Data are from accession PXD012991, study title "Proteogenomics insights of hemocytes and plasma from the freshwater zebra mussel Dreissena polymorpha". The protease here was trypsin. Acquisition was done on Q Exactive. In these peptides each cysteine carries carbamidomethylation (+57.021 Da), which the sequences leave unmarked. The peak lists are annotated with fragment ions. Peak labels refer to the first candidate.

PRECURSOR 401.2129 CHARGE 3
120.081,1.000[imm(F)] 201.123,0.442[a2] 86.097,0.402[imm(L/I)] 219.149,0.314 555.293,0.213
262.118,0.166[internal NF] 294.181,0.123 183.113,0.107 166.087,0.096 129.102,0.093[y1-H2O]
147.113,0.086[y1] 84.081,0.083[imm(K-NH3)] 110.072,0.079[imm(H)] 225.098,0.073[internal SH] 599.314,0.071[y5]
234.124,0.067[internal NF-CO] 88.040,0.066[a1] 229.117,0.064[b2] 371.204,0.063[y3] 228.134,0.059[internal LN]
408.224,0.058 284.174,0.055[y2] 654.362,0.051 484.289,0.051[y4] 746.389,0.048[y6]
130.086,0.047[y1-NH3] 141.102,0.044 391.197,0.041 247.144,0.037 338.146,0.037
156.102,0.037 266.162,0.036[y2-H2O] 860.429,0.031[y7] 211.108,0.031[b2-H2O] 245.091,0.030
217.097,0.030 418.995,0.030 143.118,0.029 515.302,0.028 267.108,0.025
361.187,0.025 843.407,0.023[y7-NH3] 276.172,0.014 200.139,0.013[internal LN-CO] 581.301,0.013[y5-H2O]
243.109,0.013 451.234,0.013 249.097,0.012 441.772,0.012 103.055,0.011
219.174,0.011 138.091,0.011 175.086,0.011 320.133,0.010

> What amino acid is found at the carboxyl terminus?
Lysine, symbol K.

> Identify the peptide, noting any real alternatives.
DLLNFDISHK, 0.99